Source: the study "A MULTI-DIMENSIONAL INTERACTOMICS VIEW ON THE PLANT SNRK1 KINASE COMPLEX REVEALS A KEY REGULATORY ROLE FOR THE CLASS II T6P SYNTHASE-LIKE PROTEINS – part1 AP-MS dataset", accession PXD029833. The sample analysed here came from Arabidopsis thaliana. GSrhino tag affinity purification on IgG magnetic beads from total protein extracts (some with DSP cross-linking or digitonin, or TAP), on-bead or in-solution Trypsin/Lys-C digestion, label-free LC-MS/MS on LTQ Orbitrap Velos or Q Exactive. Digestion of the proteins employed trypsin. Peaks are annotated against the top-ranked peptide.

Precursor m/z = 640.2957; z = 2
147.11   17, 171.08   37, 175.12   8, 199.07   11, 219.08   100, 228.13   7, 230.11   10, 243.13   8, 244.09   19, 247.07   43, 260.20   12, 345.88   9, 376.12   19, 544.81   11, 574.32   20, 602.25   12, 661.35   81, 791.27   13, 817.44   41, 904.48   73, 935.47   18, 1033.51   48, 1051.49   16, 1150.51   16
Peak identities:
- y1 +K, 147.11
- y2 +L, 260.20
- y5 +AQD, 574.32
- y6 +S, 661.35
- y8 +GV, 817.44
- y9 +S, 904.48
- y10 +E, 1033.51
- b2 +DM, 247.07
- b3 +E, 376.12
- a2, 219.08
- int(QD), 244.09
Possible sequences:
* DMESGVSAQDLK | 99%
Mods: none
Elemental formula: C51H86N14O22S
Theoretical neutral mass: 1278.5762 Da
Explained intensity: 73%
Cleavages seen: 7 of 11
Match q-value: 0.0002
Residues whose order the peaks leave open: D1-M2, G5-V6, A8-D10